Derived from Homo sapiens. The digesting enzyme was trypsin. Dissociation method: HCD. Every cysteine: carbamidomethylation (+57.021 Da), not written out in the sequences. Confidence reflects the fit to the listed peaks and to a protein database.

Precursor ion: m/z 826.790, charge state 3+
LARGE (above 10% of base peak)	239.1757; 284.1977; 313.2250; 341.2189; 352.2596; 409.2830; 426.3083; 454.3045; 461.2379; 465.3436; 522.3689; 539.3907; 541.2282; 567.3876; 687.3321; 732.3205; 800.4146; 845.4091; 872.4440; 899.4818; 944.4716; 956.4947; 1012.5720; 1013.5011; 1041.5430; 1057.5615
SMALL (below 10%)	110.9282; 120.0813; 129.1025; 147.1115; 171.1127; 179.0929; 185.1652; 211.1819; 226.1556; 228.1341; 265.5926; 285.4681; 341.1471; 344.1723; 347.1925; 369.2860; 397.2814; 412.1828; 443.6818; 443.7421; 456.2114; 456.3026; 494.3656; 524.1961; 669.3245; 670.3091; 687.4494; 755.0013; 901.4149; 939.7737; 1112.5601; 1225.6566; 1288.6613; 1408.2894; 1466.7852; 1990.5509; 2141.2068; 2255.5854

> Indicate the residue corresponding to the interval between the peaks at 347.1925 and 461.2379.
A gap of 114.0454 fits asparagine (N), residue mass 114.0429.

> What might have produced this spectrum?
LGLLGLPAPKN[Deamidated]DFEIVLPENAEK
Estimated confidence: 99%

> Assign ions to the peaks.
687.3321 [y6]; 426.3083 [a5]; 800.4146 [y7]; 284.1977 [b3]; 454.3045 [b5]; 899.4818 [y8]; 872.4440 [y15(2+)]; 539.3907 [a6]; 341.2189 [int. GLLG]; 461.2379 [y4]; 956.4947 [y17(2+)]; 1012.5720 [y9]; 541.2282 [int. PENAE]; 732.3205 [int. PKN[Deamidated]DFE]; 567.3876 [b6]; 1041.5430 [y19(2+)]; 1466.7852 [b14]; 171.1127 [b2]; 226.1556 [int. PK]; 369.2860 [a4]; 120.0813 [imm. F]; 412.1828 [int. PENA]; 670.3091 [y6-17]; 129.1025 [y1-18]; 341.1471 [int. PEN]; 669.3245 [y6-18]; 1288.6613 [y11]; 456.2114 [int. PKN[Deamidated]D]; 347.1925 [y3]; 397.2814 [b4]; 344.1723 [y6(2+)]; 147.1115 [y1]

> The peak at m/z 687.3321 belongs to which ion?
The peak at m/z 687.3321 is y6: the last 6 residues (PENAEK), charge 1+.

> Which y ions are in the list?
y1, y3, y4, y6, y7, y8, y9, y11, y15, y17 and y19.

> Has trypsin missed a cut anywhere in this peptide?
1 (after K10).